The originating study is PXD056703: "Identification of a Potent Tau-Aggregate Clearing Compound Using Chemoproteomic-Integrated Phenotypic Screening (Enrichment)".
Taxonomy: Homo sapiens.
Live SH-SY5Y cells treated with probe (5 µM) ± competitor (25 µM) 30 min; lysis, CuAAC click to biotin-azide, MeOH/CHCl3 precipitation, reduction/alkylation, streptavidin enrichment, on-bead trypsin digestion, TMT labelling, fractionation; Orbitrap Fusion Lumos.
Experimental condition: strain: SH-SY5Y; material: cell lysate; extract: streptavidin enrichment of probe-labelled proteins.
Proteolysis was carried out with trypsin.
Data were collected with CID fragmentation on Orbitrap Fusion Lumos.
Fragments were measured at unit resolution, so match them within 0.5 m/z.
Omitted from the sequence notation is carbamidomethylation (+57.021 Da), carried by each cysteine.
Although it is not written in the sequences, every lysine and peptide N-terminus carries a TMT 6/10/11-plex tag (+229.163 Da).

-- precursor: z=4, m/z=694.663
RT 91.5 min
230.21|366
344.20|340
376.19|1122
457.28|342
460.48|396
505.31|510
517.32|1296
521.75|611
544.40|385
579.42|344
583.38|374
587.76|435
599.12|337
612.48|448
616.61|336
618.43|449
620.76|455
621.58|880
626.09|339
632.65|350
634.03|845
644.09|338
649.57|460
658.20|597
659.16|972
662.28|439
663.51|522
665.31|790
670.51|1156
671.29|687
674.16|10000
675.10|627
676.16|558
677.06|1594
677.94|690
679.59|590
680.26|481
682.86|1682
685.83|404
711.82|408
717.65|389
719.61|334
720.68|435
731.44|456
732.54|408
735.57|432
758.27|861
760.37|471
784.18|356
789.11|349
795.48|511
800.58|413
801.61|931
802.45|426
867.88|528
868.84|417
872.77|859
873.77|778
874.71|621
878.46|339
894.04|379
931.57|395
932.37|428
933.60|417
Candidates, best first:
#1 KSEDDGIGKENLAILEK (99%)
Formula: C111[13C]16H215N25[15N]4O38 | Monoisotopic mass: 2774.6201 Da | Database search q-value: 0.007 | Taxon: Homo sapiens | Measured neutral mass: 2774.623 Da
Peak identities: 376.19 y1 | 505.31 y2 | 517.32 b5 2+ | 618.43 y3 | 674.16 b2 | 675.10 b2 isotope | 731.44 y4 | 758.27 y9 2+ or b15 3+